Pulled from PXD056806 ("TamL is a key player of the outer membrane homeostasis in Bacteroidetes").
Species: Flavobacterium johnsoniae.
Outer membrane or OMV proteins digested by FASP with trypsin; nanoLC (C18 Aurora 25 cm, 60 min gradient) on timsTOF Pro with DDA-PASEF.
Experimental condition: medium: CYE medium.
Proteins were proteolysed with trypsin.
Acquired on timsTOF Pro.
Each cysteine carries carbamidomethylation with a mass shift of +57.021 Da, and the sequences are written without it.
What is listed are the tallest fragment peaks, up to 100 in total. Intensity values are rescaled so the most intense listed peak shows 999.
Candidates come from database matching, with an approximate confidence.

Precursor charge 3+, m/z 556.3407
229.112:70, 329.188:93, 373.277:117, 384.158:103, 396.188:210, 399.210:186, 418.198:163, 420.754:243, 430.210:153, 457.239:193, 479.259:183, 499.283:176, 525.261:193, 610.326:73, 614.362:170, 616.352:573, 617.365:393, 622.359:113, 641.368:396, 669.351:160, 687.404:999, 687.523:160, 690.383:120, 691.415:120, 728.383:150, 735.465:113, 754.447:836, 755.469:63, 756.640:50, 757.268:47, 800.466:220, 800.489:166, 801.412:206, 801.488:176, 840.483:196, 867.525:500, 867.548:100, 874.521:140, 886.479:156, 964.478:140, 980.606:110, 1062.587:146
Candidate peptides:
1. LLVKDQGIIAGVELAK [60%]
2. none of these [40%]
Neutral mass: 1666.000 Da
Peak annotations: y7 = 687.404, y8 = 800.489, b7 = 754.447, b8 = 867.525, b9 = 980.606